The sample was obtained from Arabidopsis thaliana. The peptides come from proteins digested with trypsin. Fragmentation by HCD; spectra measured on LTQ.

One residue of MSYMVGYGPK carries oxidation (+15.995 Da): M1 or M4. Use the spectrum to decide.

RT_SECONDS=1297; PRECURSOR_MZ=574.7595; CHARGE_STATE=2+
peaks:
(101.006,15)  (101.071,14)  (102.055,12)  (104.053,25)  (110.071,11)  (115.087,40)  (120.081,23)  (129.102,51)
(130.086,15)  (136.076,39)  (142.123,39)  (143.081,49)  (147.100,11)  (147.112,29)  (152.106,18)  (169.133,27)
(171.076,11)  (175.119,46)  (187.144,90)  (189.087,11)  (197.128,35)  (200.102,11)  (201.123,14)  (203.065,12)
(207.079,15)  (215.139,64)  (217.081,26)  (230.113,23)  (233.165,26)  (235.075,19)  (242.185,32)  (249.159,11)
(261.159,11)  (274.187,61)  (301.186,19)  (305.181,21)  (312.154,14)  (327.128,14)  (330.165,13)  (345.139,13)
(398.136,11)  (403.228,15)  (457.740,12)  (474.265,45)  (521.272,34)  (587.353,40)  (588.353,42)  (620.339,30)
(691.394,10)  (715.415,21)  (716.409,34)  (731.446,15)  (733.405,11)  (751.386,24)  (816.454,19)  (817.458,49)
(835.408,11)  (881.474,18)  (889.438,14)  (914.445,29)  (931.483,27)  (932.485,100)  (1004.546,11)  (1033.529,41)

Ion evidence (b2 at 235.075, y7 at 751.386 and y8 at 914.445) fits M1, not M4. The answer is M1, corresponding to M(ox)SYMVGYGPK.

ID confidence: 99%
Fragment ions:
m/z 147.112: y1
m/z 301.186: y3
m/z 521.272: y5
m/z 620.339: y6
m/z 751.386: y7
m/z 914.445: y8
m/z 235.075: b2
m/z 398.136: b3
m/z 129.102: y1-H2O
m/z 130.086: y1-NH3
m/z 171.076: b2-CH4SO
m/z 207.079: a2
m/z 104.053: immonium M
m/z 136.076: immonium Y